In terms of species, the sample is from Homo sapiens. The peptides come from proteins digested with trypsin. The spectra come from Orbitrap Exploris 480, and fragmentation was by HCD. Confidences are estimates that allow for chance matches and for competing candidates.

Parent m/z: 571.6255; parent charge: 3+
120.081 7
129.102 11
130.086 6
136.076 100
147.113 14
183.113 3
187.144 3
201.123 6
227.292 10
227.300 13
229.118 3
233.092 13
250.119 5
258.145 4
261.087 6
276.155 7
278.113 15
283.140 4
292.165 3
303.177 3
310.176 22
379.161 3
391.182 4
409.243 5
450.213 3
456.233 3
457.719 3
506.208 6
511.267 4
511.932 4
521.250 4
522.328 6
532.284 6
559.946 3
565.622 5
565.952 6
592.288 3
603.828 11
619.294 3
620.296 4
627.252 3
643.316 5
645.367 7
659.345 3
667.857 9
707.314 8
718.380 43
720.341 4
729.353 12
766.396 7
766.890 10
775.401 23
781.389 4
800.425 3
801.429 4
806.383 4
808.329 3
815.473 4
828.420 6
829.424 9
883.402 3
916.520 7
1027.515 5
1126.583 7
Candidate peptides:
1. YNTQGRDNELLVYK (prob. 0.99)
Modified residues: none
Formula: C75H117N21O25
Monoisotopic mass: 1711.8529 Da
Error: +1.0 ppm
Matched intensity: 59%
Backbone bonds with an ion: 9 of 13
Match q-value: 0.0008
Protein's organism: Homo sapiens
Neutral mass: 1711.855 Da
Termini: one end was not made by the enzyme
Stretches of unproven order: G5-R6, D7-L10
Annotation: 129.10: y1-H2O, 130.09: y1-NH3, 136.08: imm Y, 147.11: y1, 250.12: a2, 261.09: b2-NH3, 278.11: b2, 292.17: y2-H2O, 310.18: y2, 379.16: b3, 409.24: y3, 522.33: y4, 565.62: prec-H2O 3+, 565.95: prec-NH3 3+, 603.83: y10 2+, 659.35: y11-NH3 2+, 667.86: y11 2+, 718.38: y12 2+, 720.34: b6, 766.40: y13-H2O 2+, 766.89: y13-NH3 2+, 775.40: y13 2+